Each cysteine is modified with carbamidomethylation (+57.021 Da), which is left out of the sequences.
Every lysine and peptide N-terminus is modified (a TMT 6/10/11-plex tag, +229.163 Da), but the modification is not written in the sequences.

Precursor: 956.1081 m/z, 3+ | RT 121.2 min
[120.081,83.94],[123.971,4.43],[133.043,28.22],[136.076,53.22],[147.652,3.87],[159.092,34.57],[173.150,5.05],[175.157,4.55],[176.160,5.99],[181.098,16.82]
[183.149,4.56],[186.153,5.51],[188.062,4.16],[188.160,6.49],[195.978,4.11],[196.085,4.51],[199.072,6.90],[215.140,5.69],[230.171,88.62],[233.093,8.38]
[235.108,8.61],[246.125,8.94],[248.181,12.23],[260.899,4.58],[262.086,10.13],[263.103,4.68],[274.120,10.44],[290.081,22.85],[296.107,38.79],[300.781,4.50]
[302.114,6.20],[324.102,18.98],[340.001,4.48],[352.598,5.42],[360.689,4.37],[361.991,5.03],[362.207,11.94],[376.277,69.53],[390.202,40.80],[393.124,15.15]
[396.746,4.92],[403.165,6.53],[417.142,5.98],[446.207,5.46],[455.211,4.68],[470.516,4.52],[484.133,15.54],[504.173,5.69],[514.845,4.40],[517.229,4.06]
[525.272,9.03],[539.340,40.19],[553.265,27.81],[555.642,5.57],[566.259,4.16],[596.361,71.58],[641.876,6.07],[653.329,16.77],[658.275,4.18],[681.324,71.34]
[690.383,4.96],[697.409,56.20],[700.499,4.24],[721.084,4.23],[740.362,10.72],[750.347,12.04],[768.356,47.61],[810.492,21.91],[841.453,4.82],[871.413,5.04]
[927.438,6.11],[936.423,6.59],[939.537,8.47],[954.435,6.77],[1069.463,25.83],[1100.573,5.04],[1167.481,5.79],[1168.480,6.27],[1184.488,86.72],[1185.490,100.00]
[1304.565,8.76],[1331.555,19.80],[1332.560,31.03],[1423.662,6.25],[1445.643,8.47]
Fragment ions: 376.277 -> y1 +K, 539.340 -> y2 +Y, 596.361 -> y3 +G, 697.409 -> y4 +T, 810.492 -> y5 +L, 939.537 -> y6 +E, 390.202 -> b1 +C, 553.265 -> b2 +Y, 681.324 -> b3 +Q, 768.356 -> b4 +S, 954.435 -> b5 +W, 1069.463 -> b6 +D, 1184.488 -> b7 +D, 1331.555 -> b8 +F, 396.746 -> y5-H2O 2+, 750.347 -> b4-H2O, 936.423 -> b5-H2O, 362.207 -> a1, 525.272 -> a2, 653.329 -> a3, 740.362 -> a4, 215.140 -> internal LT, 235.108 -> internal DF-CO, 246.125 -> internal SW-CO, 262.086 -> internal CE-CO, 263.103 -> internal DF, 274.120 -> internal SW, 290.081 -> internal CE, 296.107 -> internal CY-CO, 302.114 -> internal WD, 324.102 -> internal CY, 403.165 -> internal CEL, 417.142 -> internal WDD, 484.133 -> internal CYC, 504.173 -> internal SWDD, 120.081 -> Imm-F, 133.043 -> Imm-C(cam), 136.076 -> Imm-Y, 159.092 -> Imm-W, 230.171 -> whole tag, 1185.490 -> b7 isotope, 1332.560 -> b8 isotope
Putative peptide: CYQSWDDFICYCELTGYK - 0.99
Modified residues: only the fixed ones
Theoretical neutral mass: 2865.2854 Da
Precursor error: +5.9 ppm
Intensity explained: 83%
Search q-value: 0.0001
Protein match: Contactin-associated protein 1 (Cntnap1, O54991)
Residues: 556-573
Neutral mass: 2865.302 Da
Order not fixed by the main ion series: I9-C12

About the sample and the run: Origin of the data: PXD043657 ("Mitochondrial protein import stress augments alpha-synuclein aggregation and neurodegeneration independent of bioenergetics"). The specimen is from Mus musculus. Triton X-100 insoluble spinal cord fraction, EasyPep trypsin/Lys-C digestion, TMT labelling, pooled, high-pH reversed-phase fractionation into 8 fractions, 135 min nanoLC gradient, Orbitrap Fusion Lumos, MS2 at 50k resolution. The sample: material: spinal cord, Triton X-100 insoluble fraction; extract: 0.5% Triton X-100 insoluble fraction. The peptides result from digestion with trypsin. Mass spectrometer: Orbitrap Fusion Lumos.